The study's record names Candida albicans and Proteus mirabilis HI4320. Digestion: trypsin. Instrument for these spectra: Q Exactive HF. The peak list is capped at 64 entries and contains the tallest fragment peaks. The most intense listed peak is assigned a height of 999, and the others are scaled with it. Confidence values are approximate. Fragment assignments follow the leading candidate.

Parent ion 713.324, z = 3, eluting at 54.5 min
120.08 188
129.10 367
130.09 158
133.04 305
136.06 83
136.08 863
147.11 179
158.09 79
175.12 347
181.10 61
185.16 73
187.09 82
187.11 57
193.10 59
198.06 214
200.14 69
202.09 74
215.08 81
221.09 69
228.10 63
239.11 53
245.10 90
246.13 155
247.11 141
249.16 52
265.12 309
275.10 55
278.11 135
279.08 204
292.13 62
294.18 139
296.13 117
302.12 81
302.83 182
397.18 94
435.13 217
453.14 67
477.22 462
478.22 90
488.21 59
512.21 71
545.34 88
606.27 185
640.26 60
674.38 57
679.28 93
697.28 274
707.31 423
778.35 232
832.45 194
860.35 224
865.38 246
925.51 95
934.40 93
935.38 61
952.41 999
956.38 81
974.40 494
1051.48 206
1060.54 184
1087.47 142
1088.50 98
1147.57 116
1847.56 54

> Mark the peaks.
{"952.41": "y9", "136.08": "Y immonium", "974.40": "b10", "477.22": "y4", "707.31": "y6", "175.12": "y1", "697.28": "b8", "865.38": "y8", "778.35": "y7", "860.35": "b9", "1051.48": "y10", "606.27": "y5", "1087.47": "b11", "278.11": "internal YN", "296.13": "b3", "397.18": "b4", "679.28": "b8-H2O", "934.40": "y9-H2O", "956.38": "b10-H2O", "158.09": "y1-NH3", "512.21": "b5", "221.09": "internal GY", "935.38": "y9-NH3", "640.26": "b7", "193.10": "internal GY-CO", "187.11": "internal VS", "239.11": "y4²⁺"}

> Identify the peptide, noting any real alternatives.
TGHTN(deam)GAGYNLVSSATEGNMR - confident